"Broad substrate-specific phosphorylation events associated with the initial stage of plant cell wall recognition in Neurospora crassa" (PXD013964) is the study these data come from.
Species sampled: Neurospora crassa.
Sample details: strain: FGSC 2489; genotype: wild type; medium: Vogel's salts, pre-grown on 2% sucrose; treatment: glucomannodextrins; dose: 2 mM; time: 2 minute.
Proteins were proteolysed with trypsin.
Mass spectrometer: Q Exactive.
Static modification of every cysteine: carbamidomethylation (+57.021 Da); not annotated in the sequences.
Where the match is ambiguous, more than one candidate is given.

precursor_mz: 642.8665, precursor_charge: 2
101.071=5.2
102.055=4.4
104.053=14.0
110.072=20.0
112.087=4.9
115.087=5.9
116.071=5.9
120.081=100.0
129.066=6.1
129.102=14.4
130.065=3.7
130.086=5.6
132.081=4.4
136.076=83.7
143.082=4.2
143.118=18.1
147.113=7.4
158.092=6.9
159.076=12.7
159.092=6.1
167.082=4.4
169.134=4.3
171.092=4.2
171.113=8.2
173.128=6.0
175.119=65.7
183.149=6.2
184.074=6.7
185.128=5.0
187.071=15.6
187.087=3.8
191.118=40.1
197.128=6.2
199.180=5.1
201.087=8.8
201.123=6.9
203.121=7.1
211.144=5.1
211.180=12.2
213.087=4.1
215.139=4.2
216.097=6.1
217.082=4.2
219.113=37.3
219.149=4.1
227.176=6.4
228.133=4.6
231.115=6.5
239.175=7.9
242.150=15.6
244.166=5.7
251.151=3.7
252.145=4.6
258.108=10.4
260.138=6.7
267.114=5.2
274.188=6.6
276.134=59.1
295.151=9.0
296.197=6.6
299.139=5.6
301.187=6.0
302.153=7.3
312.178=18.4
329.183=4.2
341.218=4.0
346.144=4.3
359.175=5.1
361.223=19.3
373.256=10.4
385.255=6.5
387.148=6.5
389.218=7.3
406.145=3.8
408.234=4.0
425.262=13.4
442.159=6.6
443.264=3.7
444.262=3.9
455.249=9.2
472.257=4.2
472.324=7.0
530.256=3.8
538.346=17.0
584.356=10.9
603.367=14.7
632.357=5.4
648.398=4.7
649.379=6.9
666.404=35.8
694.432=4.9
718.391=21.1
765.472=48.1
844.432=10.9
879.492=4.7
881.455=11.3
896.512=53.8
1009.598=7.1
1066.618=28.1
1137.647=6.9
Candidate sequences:
  FAGLMVQLLHR | confident, 99%
Elemental formula: C59H97N17O13S; Monoisotopic mass: 1283.7172 Da; Share of listed intensity explained: 60%; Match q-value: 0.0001; Stretches of unproven order: none
Matched peaks: 175.119 = y1, 312.178 = y2, 425.262 = y3, 538.346 = y4, 666.404 = y5, 765.472 = y6, 896.512 = y7, 1009.598 = y8, 1066.618 = y9, 1137.647 = y10, 219.113 = b2, 276.134 = b3, 389.218 = b4, 158.092 = y1-NH3, 295.151 = y2-NH3, 408.234 = y3-NH3, 649.379 = y5-NH3, 879.492 = y7-NH3, 191.118 = a2, 361.223 = a4, 129.066 = internal AG, 143.118 = internal GL-CO, 171.113 = internal GL, 199.180 = internal LL-CO, 203.121 = internal MV-CO, 227.176 = internal LL, 228.133 = internal VQ, 231.115 = internal MV, 242.150 = internal QL, 251.151 = internal LH, 302.153 = internal GLM, 341.218 = internal VQL, 359.175 = internal MVQ, 472.257 = internal LMVQ, 101.071 = immonium Q, 104.053 = immonium M, 110.072 = immonium H, 112.087 = immonium R-NH3, 120.081 = immonium F